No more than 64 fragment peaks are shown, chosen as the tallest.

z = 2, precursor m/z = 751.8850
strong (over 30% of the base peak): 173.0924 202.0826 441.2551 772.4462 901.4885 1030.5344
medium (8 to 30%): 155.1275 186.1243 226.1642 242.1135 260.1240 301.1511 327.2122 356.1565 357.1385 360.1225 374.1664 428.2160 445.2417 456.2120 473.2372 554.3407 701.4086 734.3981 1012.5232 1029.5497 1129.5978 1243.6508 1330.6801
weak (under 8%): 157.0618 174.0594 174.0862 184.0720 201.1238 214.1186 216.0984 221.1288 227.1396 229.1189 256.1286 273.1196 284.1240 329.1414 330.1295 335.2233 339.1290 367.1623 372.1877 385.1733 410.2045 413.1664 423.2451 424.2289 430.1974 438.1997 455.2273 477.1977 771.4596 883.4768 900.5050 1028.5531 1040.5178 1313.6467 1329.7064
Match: TASNVEEAFINTAK[+8.0142]
Estimated probability: 0.99
Chemical formula: C58[13C]6H103N15[15N]2O24; Calculated mass: 1501.7504 Da; Backbone bonds with an ion: 12 of 13; From protein: Ras-related protein Rab-2A (RAB2A, P61019); Location: 152-165; Taxon: Homo sapiens; Order taken from the database: T1-A2
Ion assignments:
y9: 1030.5344
b2: 173.0924
internal SN: 202.0826
y8: 901.4885
y7: 772.4462
y4: 441.2551
y10: 1129.5978
y6: 701.4086
y5: 554.3407
y12: 1330.6801
b4-H2O: 356.1565
b5: 473.2372
b4: 374.1664
y9-H2O: 1012.5232
internal SNV: 301.1511
b3: 260.1240
y11: 1243.6508
y3: 327.2122
b5-NH3: 456.2120
internal NV-CO: 186.1243
y2: 226.1642
a5: 445.2417
b4-NH3: 357.1385
b3-H2O: 242.1135
y1: 155.1275
internal NV: 214.1186
internal EEA: 330.1295
y8-H2O: 883.4768
internal EEAF: 477.1977
b5-H2O: 455.2273
y4-NH3: 424.2289
internal NT: 216.0984
internal VE: 229.1189
internal ASN: 273.1196
y12-NH3: 1313.6467
internal SN-CO: 174.0862
internal SN-H2O: 184.0720
y4-H2O: 423.2451
internal VE-CO: 201.1238
internal ASNV: 372.1877
internal SNVE: 430.1974

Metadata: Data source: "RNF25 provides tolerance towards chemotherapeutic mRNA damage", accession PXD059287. Source organism: Homo sapiens. The protease used was trypsin. The mass spectrometer used was Q Exactive Plus, with HCD as the fragmentation method.